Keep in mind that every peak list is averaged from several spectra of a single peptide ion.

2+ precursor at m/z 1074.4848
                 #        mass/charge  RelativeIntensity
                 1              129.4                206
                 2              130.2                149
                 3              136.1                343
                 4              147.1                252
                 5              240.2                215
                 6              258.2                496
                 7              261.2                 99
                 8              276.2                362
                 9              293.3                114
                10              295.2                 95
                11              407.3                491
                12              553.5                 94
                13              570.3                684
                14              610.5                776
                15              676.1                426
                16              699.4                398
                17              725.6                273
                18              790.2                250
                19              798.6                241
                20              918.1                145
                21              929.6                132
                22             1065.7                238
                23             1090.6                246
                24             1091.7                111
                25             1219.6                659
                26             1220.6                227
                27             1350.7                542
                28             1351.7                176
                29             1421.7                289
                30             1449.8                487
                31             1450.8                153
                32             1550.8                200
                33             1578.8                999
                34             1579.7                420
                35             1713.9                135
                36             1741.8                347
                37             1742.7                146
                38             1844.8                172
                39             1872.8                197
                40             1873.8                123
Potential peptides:
1. LAEQAERYEEMVEYMEK 99%
Molecular formula: C92H142N22O33S2
Monoisotopic mass: 2146.9551 Da
Share of listed intensity explained: 92%
Residues the ladder does not order: L1-E3, Q4-R7, Y8-E9, M11-V12
Peak labels: 1578.8 = b(13) | 610.5 = b(10)^2 | 570.3 = y(4) | 1219.6 = b(10) | 1350.7 = y(10) | 258.2 = y(2)-H2O | 407.3 = y(3) | 1449.8 = b(12) | 676.1 = y(10)^2 or b(11)^2 | 1579.7 = b(13) isotope | 699.4 = y(5) | 276.2 = y(2) | 1741.8 = b(14) | 136.1 = immonium Y | 1421.7 = a(12) | 725.6 = b(12)^2 | 147.1 = y(1) | 790.2 = b(13)^2 | 1090.6 = b(9) | 798.6 = b(7) or y(6) | 1065.7 = prec-H2O^2 | 1220.6 = b(10) isotope | 1550.8 = a(13) | 1872.8 = b(15) | 1351.7 = y(10) isotope | 1844.8 = a(15) | 1450.8 = b(12) isotope | 1742.7 = b(14) isotope | 918.1 = y(14)^2 | 1713.9 = a(14) | 929.6 = y(7) | 1873.8 = b(15) isotope | 1091.7 = b(9) isotope

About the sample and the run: The sample was sourced from Zea mays. Fragmented by HCD. Expect fragment mass errors of up to 0.5 m/z.